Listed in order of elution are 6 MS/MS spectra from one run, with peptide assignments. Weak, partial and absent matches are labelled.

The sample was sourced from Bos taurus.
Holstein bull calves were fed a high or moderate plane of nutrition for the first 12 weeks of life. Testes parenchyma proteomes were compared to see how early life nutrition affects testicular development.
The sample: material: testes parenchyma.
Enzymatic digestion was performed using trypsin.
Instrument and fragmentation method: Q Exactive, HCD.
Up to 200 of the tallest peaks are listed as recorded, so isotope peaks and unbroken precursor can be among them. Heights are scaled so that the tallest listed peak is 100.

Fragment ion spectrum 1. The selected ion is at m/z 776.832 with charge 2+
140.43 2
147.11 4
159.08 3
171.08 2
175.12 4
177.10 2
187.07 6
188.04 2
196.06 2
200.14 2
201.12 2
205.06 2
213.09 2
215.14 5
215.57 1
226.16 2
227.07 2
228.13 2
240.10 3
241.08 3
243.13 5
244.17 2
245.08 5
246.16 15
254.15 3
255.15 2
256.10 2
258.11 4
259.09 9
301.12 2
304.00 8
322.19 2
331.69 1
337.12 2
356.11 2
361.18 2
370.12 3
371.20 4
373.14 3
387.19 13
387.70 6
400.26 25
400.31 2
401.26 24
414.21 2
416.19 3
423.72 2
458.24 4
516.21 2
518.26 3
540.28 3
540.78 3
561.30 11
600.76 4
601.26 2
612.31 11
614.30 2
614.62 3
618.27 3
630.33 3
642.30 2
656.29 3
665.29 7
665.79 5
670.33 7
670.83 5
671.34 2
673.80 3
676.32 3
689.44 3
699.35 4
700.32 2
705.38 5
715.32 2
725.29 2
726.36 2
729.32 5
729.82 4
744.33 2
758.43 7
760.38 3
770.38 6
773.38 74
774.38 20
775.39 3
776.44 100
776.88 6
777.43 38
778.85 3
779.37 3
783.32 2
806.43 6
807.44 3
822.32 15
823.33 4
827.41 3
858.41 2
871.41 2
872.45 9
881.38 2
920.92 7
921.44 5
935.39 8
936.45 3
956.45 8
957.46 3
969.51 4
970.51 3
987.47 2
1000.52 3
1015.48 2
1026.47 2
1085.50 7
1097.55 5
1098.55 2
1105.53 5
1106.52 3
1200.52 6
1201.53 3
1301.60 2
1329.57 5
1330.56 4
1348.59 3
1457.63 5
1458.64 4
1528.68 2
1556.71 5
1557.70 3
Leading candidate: GM[+15.9949]DQGLLGM[+15.9949]C[+57.0215]PGER
Chance of being right: 90%
Modified residues: oxidation on M2, oxidation on M9 and carbamidomethylation on C10 | Explained intensity: 7% | Source protein: Peptidyl-prolyl cis-trans isomerase FKBP10 (FKBP10, Q2HJ89) | Protein's organism: Bos taurus | Observed mass: 1551.649 Da | Order taken from the database: G1-M2, D3-Q4, G5-L6, G8-M9, G12-E13
Peak annotations: 822.32 y7 | 935.39 b9 | 1105.53 y10 | 175.12 y1 | 458.24 y4 | 823.33 y7 iso1 | 1348.59 y12 | 618.27 b6 | 871.41 y8-CH4SO | 205.06 b2 | 361.18 y3
Probably co-isolated: SGDRPVSAGEEDEQVPDSIDAR (3+, m/z 777.02): 246.16 y2 | 416.19 b4 | 561.30 y5 | 612.31 b6 | 676.32 y6 | 770.38 b8 | 773.38 y7 | 827.41 b9 | 872.45 y8 | 956.45 b10 | 1200.52 b12 | 1457.63 b14

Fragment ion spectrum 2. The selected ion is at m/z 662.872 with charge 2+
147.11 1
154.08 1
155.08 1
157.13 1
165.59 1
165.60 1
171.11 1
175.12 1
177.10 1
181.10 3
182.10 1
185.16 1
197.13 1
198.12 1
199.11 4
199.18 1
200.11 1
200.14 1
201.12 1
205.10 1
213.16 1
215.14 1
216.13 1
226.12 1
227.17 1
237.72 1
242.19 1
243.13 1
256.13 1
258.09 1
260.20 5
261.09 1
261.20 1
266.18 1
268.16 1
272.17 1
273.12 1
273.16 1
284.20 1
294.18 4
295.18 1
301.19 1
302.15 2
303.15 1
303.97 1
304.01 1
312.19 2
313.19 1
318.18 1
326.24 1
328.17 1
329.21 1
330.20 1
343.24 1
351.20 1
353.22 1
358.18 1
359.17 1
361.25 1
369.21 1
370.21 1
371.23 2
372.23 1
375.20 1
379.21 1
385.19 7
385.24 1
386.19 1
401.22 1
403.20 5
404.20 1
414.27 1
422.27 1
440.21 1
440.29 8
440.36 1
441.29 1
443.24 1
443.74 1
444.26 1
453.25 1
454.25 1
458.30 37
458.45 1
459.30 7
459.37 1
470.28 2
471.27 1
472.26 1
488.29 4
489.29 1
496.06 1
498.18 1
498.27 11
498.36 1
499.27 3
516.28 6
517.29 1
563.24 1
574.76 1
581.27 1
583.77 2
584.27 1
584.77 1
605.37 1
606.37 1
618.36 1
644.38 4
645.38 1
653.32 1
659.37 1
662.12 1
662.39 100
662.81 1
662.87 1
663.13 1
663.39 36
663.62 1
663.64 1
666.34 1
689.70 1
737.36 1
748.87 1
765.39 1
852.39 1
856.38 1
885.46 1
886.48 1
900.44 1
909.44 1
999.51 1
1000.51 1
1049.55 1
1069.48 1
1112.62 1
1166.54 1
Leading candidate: VLIVYAHQEPR
Chance of being right: 60%
Observed mass: 1323.729 Da
Peak annotations: 900.44 y7 | 213.16 b2 | 662.87 precursor^2+ | 401.22 y3 | 999.51 y8 | 185.16 a2 | 737.36 y6 | 272.17 y2 | 175.12 y1 | 326.24 b3 | 1000.51 y8 iso1 | 666.34 y5

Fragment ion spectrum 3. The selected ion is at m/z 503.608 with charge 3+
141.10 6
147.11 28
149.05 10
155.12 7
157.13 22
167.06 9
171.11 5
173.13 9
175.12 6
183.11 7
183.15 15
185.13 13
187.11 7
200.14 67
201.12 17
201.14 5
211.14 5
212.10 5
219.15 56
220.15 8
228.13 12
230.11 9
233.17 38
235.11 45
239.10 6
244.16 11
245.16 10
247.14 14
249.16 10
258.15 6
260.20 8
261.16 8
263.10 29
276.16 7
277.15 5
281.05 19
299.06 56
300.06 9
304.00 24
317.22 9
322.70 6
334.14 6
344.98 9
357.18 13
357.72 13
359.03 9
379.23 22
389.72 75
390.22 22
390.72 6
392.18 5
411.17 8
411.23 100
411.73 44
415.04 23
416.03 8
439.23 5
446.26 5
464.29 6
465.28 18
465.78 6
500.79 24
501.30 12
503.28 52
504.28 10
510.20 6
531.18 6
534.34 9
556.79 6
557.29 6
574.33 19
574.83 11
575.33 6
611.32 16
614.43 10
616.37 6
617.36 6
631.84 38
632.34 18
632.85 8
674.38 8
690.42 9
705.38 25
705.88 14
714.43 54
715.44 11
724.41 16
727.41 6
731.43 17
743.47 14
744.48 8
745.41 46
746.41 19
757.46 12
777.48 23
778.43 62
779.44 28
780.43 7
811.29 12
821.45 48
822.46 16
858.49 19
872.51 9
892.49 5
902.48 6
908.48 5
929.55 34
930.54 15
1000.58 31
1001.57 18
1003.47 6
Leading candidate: VFDFAGEEVRVIK
Chance of being right: 99%
Modified residues: none | Explained intensity: 23% | Source protein: Craniofacial development protein 1 (CFDP1, Q8HXY9) | Protein's organism: Bos taurus | Observed mass: 1507.802 Da | Order taken from the database: V9-V11
Peak annotations: 219.15 a2 | 631.84 y11^2+ | 929.55 y8 | 1000.58 y9 | 147.11 y1 | 705.38 y12^2+ | 500.79 y9^2+ | 574.33 y10^2+ | 632.34 y11^2+ iso1 | 465.28 y8^2+ | 930.54 y8 iso1 | 705.88 y12^2+ iso1 | 247.14 b2 | 743.47 y6 | 501.30 y9^2+ iso1 | 574.83 y10^2+ iso1 | 614.43 y5 | 872.51 y7 | 220.15 a2 iso1 | 260.20 y2 | 632.85 y11^2+ iso2 | 744.48 y6 iso1 | 334.14 int. DFA | 465.78 y8^2+ iso1
Probably co-isolated: LAPIM[+15.9949]FGIK (2+, m/z 503.29): 185.13 b2 | 317.22 y3 | 464.29 y4 | 611.32 y5 | 724.41 y6 | 892.49 y8

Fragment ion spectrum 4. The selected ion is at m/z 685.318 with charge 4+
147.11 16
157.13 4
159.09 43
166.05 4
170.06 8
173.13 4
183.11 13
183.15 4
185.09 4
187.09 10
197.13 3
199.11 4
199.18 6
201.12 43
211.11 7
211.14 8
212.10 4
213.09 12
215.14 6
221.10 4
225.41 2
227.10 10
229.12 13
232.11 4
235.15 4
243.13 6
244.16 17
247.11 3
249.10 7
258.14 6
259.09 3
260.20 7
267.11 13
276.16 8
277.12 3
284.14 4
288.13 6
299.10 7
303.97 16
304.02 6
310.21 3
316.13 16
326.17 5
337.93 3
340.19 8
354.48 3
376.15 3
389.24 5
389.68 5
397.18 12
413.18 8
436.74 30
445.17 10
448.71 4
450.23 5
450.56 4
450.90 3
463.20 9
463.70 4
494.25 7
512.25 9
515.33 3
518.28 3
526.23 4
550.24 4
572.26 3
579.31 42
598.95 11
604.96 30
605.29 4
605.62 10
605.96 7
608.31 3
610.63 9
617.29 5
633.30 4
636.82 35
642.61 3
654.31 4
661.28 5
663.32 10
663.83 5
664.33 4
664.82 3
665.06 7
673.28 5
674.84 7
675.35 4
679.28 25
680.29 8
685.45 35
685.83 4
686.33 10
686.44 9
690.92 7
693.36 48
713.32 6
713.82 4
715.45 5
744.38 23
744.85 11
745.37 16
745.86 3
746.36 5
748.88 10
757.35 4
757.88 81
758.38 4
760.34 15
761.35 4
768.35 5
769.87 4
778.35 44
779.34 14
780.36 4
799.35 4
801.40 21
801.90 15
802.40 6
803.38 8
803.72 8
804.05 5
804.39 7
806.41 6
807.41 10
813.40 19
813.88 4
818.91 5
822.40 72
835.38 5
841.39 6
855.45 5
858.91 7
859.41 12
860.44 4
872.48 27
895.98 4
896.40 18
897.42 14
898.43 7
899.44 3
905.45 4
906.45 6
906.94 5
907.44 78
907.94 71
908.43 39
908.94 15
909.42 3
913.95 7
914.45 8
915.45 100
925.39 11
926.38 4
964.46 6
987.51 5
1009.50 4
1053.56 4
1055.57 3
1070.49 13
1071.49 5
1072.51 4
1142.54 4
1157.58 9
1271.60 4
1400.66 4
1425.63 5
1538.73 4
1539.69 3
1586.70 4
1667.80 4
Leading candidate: EHPWEVM[+15.9949]PDLYFYRDPEEIEK
Chance of being right: 99%
Modified residues: oxidation on M7 | Explained intensity: 31% | Observed mass: 2737.243 Da | Order taken from the database: E1-H2, P3-W4, F12-R14, P16-E17
Peak annotations: 907.44 y14^2+ | 907.94 y14^2+ iso1 | 778.35 b6 | 159.09 Imm-W | 908.43 y14^2+ iso2 | 679.28 b5 | 744.38 y6 | 801.40 y12^2+ | 147.11 y1 | 760.34 b6-H2O | 908.94 y14^2+ iso3 | 801.90 y12^2+ iso1 | 267.11 b2 | 859.41 y7 | 744.85 y11^2+ | 925.39 b7 | 663.32 y10^2+ | 463.20 b7^2+ | 512.25 int. PWEV | 276.16 y2 | 680.29 b5 iso1 | 413.18 int. PWE | 249.10 b2-H2O | 858.91 y13^2+ | 802.40 y12^2+ iso2 | 258.14 y2-H2O | 841.39 y7-H2O | 661.28 b5-H2O | 663.83 y10^2+ iso1 | 389.68 b6^2+ | 389.24 y3 | 326.17 int. PDL | 463.70 b7^2+ iso1 | 550.24 b4 | 654.31 y15^3+ | 518.28 y4 | 376.15 int. EVM[+15.9949]

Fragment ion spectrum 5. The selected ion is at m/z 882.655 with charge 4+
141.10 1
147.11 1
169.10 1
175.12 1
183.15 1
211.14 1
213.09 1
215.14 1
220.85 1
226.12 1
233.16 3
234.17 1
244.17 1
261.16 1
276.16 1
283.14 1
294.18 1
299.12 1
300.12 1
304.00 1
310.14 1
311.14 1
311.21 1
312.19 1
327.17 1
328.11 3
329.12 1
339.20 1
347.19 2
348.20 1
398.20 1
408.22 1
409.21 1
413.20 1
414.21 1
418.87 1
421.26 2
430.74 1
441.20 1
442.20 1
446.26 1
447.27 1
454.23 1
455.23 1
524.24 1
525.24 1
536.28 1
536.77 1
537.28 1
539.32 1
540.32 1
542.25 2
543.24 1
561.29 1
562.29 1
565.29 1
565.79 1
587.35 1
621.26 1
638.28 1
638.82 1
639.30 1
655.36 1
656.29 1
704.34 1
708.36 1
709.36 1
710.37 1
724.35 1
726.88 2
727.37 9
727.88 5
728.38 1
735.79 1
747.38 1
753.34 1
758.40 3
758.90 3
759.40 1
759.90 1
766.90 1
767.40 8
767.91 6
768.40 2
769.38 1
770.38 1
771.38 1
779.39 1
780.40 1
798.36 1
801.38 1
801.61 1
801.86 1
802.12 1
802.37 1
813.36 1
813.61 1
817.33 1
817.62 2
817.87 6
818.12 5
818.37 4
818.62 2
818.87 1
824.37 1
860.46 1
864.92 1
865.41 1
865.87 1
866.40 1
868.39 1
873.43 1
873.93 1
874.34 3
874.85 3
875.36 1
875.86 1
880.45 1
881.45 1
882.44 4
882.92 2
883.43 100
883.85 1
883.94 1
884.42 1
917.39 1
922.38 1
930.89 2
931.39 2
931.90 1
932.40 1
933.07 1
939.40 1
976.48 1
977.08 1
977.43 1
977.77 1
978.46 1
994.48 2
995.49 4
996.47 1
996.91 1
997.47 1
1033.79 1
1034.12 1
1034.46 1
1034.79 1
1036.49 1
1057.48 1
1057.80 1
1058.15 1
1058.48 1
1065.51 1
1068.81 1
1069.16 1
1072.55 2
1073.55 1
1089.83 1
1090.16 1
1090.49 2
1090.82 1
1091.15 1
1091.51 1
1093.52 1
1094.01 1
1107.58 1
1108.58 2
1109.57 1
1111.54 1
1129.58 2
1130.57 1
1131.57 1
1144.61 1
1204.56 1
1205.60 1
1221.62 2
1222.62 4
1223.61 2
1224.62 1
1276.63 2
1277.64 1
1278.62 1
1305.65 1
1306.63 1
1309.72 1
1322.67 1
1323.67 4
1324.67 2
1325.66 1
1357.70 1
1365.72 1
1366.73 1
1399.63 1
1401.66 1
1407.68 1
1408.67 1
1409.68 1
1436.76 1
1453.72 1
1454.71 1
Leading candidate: LFPAGLDQTDM[+15.9949]HGDSEYNIMFGPDIC[+57.0215]GPGTKK
Chance of being right: 85%
Modified residues: oxidation on M11 and carbamidomethylation on C26 | Explained intensity: 16% | Source protein: Calreticulin (CALR, P52193) | Protein's organism: Bos taurus | Observed mass: 3526.591 Da | Order taken from the database: L1-F2, G5-L6, D7-G13, D14-E16, Y17-I19, P23-D24, G27-K31
Peak annotations: 817.87 y30^4+ iso1 | 818.12 y30^4+ iso2 | 818.37 y30^4+ iso3 | 233.16 a2 | 817.62 y30^4+ | 1129.58 y11 | 1090.49 y30^3+ iso2 | 1072.55 y10 | 1276.63 y12 | 1090.16 y30^3+ iso1 | 261.16 b2 | 1130.57 y11 iso1 | 1089.83 y30^3+ | 1277.64 y12 iso1 | 1034.46 y28^3+ iso2 | 536.77 y10^2+ | 1034.79 y28^3+ iso3 | 565.29 y11^2+ | 1090.82 y30^3+ iso3 | 1034.12 y28^3+ iso1 | 1033.79 y28^3+ | 638.82 y12^2+ | 294.18 y6^2+ | 1073.55 y10 iso1 | 147.11 y1 | 1407.68 y13 | 1131.57 y11 iso2 | 747.38 y7 | 704.34 y13^2+ | 430.74 y8^2+ | 1057.48 y29^3+ | 977.08 y26^3+ | 234.17 a2 iso1 | 587.35 y6 | 565.79 y11^2+ iso1 | 1399.63 b13 | 860.46 y8 | 865.87 b16^2+
Probably co-isolated: DDPLTNLNTAFDVAEK (2+, m/z 881.93): 276.16 y2 | 328.11 b3 | 347.19 y3 | 441.20 b4 | 446.26 y4 | 542.25 b5 | 561.29 y5 | 656.29 b6 | 708.36 y6 | 769.38 b7 | 779.39 y7 | 994.48 y9 | 1221.62 y11

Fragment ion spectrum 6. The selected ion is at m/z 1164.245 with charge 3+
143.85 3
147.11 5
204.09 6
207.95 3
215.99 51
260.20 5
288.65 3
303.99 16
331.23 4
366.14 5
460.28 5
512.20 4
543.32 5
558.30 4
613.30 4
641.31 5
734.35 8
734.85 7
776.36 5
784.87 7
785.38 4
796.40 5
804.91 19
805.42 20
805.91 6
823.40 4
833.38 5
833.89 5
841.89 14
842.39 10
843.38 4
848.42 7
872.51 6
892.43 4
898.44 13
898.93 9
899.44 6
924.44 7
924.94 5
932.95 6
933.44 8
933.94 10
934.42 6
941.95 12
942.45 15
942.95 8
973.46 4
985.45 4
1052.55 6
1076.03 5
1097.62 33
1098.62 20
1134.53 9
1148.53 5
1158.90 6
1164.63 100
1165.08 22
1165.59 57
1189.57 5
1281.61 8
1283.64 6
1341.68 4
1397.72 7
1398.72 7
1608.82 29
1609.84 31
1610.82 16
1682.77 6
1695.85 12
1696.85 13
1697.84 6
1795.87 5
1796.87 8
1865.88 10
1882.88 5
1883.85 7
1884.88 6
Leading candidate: FNGGGHINHSIFWTNLSPNGGGEPQGELLEAIK
Chance of being right: 99%
Modified residues: none | Explained intensity: 50% | Source protein: Superoxide dismutase [Mn], mitochondrial (SOD2, P41976) | Protein's organism: Bos taurus | Observed mass: 3489.713 Da | Order taken from the database: F1-H9, S10-I11, P18-N19, G20-E23, P24-Q25, G26-L29
Peak annotations: 1097.62 y10 | 1608.82 y16 | 1098.62 y10 iso1 | 805.42 y16^2+ iso1 | 804.91 y16^2+ | 942.45 b17^2+ iso1 | 841.89 b15^2+ | 1696.85 y17 iso1 | 898.44 b16^2+ | 1695.85 y17 | 941.95 b17^2+ | 1865.88 b17-NH3 | 933.94 b17-NH3^2+ iso1 | 842.39 b15^2+ iso1 | 898.93 b16^2+ iso1 | 1134.53 b11 | 1281.61 b12 | 942.95 b17^2+ iso2 | 933.44 b17-NH3^2+ | 734.35 b13^2+ | 1796.87 b16 iso1 | 734.85 b13^2+ iso1 | 848.42 y17^2+ | 1397.72 y14 | 1398.72 y14 iso1 | 784.87 b14^2+ | 899.44 b16^2+ iso2 | 1682.77 b15 | 934.42 b9 | 932.95 b17-H2O^2+ | 805.91 y16^2+ iso2 | 872.51 y8 | 1795.87 b16 | 796.40 y16-NH3^2+ | 1882.88 b17 | 147.11 y1 | 641.31 b12^2+ | 460.28 y4 | 776.36 b14-NH3^2+ | 833.38 b15-NH3^2+ | 260.20 y2 | 833.89 b15-NH3^2+ iso1 | 331.23 y3